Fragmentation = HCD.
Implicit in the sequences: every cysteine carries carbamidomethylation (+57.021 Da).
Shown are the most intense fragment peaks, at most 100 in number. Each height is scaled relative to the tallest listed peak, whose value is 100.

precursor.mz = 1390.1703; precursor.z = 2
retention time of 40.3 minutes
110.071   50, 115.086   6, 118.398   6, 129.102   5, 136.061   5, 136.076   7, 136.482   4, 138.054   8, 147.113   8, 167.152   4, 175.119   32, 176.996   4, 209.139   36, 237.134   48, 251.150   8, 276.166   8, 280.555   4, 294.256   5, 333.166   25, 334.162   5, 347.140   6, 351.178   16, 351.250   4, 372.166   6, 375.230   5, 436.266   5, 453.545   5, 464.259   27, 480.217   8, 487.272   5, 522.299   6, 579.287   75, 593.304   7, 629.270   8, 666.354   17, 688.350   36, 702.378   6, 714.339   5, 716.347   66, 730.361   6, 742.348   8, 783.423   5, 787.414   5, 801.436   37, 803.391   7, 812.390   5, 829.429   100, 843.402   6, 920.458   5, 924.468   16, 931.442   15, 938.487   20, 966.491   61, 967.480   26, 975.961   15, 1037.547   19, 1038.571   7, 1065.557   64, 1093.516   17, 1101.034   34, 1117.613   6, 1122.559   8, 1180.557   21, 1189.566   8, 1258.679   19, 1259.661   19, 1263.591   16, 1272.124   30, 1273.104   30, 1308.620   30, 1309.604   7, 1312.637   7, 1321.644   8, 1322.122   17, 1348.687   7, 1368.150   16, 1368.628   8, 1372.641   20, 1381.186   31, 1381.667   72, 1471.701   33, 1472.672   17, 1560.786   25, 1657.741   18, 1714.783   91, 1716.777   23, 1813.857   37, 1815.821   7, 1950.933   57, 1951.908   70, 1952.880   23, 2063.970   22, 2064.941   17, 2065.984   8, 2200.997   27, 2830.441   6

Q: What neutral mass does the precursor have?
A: Using (m/z − 1.00728) × 2, the mass is 2778.326 Da.

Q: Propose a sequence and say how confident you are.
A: HVNIDHLHVGWYQSTYYGSFVTR, secure

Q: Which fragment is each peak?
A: 110.071: imm(H), 136.076: imm(Y), 175.119: y1, 209.139: a2, 237.134: b2, 251.150: internal HL, 276.166: y2, 333.166: b3-18, 351.178: b3, 375.230: y3, 436.266: a4, 464.259: b4, 480.217: internal NIDH, 487.272: internal HLHV, 522.299: y4, 579.287: b5, 666.354: y6, 688.350: a6, 716.347: b6, 801.436: a7, 812.390: b7-17, 829.429: b7, 938.487: a8, 966.491: b8, 975.961: b16(2+), 1065.557: b9, 1093.516: y9, 1101.034: y18(2+), 1122.559: b10, 1180.557: y10, 1263.591: y21-17(2+), 1272.124: y21(2+), 1308.620: y11, 1312.637: y22-18(2+), 1321.644: y22(2+), 1381.186: precursor-18(2+), 1381.667: precursor-17(2+), 1471.701: b12, 1657.741: y13, 1714.783: y14, 1813.857: y15, 1950.933: b16, 2063.970: y17

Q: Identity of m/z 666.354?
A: Peak m/z 666.354 -> y6: the last 6 residues (GSFVTR), charge 1+.

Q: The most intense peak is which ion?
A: m/z 829.429 corresponds to b7, i.e. the first 7 residues (HVNIDHL), charge 1+.